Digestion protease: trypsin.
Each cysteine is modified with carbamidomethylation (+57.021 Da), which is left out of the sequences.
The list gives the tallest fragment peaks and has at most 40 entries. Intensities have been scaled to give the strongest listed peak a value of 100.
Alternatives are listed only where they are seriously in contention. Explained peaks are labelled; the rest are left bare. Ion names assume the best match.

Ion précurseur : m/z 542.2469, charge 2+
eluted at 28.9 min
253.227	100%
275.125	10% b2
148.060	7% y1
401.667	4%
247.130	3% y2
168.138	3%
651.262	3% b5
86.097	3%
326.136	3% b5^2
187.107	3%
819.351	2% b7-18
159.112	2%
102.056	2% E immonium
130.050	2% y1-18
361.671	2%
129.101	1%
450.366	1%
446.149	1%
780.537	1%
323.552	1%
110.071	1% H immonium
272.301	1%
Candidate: HHFDNVSVE [firm, 99%]
Mods: none
Intensity explained: 21%
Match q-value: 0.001
Precursor neutral mass: 1082.479 Da
Order taken from the database: F3-N5, V6-S7